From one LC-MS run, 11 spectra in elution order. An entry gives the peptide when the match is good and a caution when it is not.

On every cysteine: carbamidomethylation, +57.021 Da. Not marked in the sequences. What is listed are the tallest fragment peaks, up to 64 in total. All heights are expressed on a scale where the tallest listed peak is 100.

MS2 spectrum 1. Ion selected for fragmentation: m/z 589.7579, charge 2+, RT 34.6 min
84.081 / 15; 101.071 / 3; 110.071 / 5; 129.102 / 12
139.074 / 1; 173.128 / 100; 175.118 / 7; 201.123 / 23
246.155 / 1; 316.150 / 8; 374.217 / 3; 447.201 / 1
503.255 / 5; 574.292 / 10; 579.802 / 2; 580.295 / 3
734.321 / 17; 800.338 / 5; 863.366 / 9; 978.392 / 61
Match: TVDECAEQAR (confident, 99%)
Species: Pseudomonas putida
Fragment assignments:
y(1)	175.118
y(2)	246.155
y(3)	374.217
y(4)	503.255
y(5)	574.292
y(6)	734.321
y(7)	863.366
y(8)	978.392
b(2)	201.123
b(3)	316.150
a(2)	173.128
imm. Q	101.071

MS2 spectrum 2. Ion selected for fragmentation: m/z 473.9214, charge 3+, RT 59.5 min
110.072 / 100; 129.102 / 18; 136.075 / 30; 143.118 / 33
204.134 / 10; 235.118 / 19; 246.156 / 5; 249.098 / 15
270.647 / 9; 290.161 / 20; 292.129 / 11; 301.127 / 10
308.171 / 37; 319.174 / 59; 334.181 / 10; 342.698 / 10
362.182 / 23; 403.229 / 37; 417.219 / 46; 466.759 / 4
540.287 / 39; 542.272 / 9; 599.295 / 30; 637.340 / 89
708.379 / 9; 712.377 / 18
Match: GLHYQLAPHAQGK (confident, 99%)
Species: Pseudomonas putida
Fragment assignments:
y(2)	204.134
y(4)	403.229
y(5)	540.287
y(5)(2+)	270.647
y(6)	637.340
y(6)(2+)	319.174
y(7)	708.379
y(11)(3+)	417.219
b(3)	308.171
b(5)	599.295
b(6)	712.377
y(1)-H2O	129.102
b(3)-H2O	290.161
a(2)	143.118
int. PH	235.118
int. YQ	292.129
int. HY	301.127
int. LHYQ	542.272
imm. H	110.072
imm. Y	136.075

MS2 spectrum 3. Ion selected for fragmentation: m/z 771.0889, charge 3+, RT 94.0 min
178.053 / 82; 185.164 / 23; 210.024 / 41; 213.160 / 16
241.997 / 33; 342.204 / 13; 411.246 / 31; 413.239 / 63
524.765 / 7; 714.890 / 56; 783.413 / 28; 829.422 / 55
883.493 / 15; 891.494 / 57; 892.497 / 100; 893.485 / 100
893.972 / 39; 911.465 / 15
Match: IVEAIKGGDPLVAHQASVDHVR (fairly confident, 90%)
Species: Pseudomonas putida
Fragment assignments:
y(3)	411.246
y(7)	783.413
y(8)	911.465
y(9)(2+)	524.765
y(13)(2+)	714.890
y(16)(2+)	829.422
b(2)	213.160
b(3)	342.204
b(4)	413.239
b(9)	883.493
b(18)(2+)	893.485
a(2)	185.164

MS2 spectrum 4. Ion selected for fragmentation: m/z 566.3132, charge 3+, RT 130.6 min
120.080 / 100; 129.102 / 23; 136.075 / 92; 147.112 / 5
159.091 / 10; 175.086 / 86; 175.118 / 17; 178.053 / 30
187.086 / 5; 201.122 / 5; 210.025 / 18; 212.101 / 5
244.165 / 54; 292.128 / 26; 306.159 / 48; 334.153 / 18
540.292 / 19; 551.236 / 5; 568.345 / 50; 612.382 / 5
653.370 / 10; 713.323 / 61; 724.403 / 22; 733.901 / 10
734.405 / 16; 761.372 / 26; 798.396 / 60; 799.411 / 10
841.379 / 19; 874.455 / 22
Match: ARYCPLLVAIGAHQK (confident, 99%)
Species: Pseudomonas putida
Fragment assignments:
y(1)	147.112
y(6)	653.370
y(7)	724.403
b(4)	551.236
b(6)	761.372
b(7)	874.455
y(1)-H2O	129.102
imm. Y	136.075

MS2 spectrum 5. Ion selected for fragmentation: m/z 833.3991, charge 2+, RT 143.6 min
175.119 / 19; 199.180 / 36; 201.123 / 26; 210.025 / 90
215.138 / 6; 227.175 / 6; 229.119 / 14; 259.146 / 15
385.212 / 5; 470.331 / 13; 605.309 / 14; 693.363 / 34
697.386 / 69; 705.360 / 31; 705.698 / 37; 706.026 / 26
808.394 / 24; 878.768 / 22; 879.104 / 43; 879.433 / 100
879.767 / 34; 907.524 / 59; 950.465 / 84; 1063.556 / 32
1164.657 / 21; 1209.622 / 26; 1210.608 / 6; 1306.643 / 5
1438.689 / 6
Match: EVMDQLAADGVQAYR (confident, 99%)
Species: Pseudomonas putida
Fragment assignments:
y(1)	175.119
y(6)	693.363
y(7)	808.394
y(8)	879.433
y(9)	950.465
y(10)	1063.556
y(12)	1306.643
b(2)	229.119
a(2)	201.123

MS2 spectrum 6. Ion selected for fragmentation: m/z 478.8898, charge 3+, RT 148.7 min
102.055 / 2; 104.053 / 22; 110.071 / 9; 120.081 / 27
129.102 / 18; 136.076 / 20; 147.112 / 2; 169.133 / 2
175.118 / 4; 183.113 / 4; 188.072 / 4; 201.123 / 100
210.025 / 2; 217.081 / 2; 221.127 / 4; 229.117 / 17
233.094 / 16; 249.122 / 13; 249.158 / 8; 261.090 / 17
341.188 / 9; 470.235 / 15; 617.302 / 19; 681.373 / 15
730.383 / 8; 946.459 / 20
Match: DLMESELFGHEK (confident, 99%)
Species: Pseudomonas putida
Fragment assignments:
y(1)	147.112
y(4)	470.235
y(5)	617.302
y(6)	730.383
y(8)	946.459
b(2)	229.117
y(1)-H2O	129.102
a(2)	201.123
int. ES	217.081
int. ME-CO	233.094
int. ME	261.090
imm. E	102.055
imm. M	104.053
imm. H	110.071
imm. F	120.081

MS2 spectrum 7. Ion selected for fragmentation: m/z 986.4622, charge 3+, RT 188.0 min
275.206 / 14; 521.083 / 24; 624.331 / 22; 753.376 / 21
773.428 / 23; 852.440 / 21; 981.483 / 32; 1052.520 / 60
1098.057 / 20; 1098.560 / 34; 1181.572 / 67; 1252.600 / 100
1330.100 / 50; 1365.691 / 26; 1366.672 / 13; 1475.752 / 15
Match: GLKPVNWCFDCGSALAEAEVEYADKK (fairly confident, 90%)
Species: Pseudomonas putida
Fragment assignments:
y(2)	275.206
y(5)	624.331
y(6)	753.376
y(7)	852.440
y(8)	981.483
y(9)	1052.520
y(10)	1181.572
y(11)	1252.600
y(12)	1365.691
y(23)(2+)	1330.100

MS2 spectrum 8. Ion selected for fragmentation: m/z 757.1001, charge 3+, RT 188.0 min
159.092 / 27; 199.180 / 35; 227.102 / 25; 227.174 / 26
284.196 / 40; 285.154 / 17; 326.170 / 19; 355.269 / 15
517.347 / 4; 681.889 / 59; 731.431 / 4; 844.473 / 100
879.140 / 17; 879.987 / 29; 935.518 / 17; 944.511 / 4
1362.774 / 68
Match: LLGVQAPEVPSFASLKDKLTR (fairly confident, 90%)
Species: Pseudomonas putida
Fragment assignments:
y(4)	517.347
y(12)	1362.774
y(12)(2+)	681.889
y(13)(2+)	731.431
y(15)(2+)	844.473
y(16)(2+)	879.987
b(2)	227.174
b(3)	284.196
y(17)-NH3(2+)	935.518
a(2)	199.180
int. PE	227.102
int. GVQ	285.154
int. PEV	326.170

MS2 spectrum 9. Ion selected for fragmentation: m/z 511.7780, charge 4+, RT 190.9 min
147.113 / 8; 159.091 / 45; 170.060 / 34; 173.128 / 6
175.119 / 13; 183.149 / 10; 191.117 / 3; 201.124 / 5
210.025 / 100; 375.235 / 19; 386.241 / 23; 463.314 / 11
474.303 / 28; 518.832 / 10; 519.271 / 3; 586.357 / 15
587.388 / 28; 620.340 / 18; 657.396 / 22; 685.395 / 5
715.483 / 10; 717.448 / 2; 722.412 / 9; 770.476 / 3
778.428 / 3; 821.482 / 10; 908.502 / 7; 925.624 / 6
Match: WSSKDAWEEPLKLVISR (confident, 99%)
Species: Pseudomonas putida
Fragment assignments:
y(1)	175.119
y(3)	375.235
y(4)	474.303
y(5)	587.388
y(6)	715.483
y(8)	925.624
y(8)(2+)	463.314
y(11)(2+)	685.395
y(13)(2+)	778.428
y(9)-H2O(2+)	518.832
imm. W	159.091

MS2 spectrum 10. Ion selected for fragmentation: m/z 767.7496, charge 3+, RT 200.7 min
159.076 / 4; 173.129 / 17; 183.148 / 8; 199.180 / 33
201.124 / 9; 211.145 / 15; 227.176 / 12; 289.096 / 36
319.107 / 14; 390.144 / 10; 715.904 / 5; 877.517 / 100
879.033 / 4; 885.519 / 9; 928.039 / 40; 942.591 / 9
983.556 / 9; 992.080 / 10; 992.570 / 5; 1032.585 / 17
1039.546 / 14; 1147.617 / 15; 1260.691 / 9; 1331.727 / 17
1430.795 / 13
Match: SACQTPLIVALDFPTREAALK (confident, 99%)
Species: Pseudomonas putida
Fragment assignments:
y(8)	885.519
y(9)	1032.585
y(10)	1147.617
y(11)	1260.691
y(12)	1331.727
y(13)	1430.795
y(13)(2+)	715.904
y(16)(2+)	877.517
y(17)(2+)	928.039
y(18)(2+)	992.080
b(2)	159.076
b(3)	319.107
y(18)-NH3(2+)	983.556
int. PL-CO	183.148
int. LI-CO	199.180
int. PL	211.145
int. LI	227.176
int. CQ	289.096
int. CQT	390.144

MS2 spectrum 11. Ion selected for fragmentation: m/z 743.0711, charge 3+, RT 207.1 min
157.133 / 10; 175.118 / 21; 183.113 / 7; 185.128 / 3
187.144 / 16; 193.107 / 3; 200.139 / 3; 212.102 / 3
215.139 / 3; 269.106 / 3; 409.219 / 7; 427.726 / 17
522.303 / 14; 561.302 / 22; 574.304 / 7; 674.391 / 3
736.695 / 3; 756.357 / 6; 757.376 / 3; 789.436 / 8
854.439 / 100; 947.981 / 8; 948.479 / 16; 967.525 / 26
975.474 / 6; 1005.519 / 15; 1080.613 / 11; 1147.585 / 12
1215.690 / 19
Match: TLKELGFTQEIIPNFYSVK (tentative, 45%) or TLKEIGFTQEIIPNFYSVK (tentative, 45%)
Fragment assignments, assuming the first:
y(6)	757.376
y(7)	854.439
y(7)(2+)	427.726
y(8)	967.525
y(9)	1080.613
b(2)	215.139
b(7)	789.436
b(10)	1147.585
b(10)(2+)	574.304
a(2)	187.144
int. PN	212.102

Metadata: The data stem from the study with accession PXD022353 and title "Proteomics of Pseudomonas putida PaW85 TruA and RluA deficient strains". Sample origin: Pseudomonas putida KT2440. Experimental condition: strain: PaW85 (KT2440 isogenic); material: whole cells; genotype: rluA deletion; medium: M9 glucose + casamino acids; time: mid-log phase. Proteins were digested with trypsin. Data were collected on LTQ Orbitrap XL.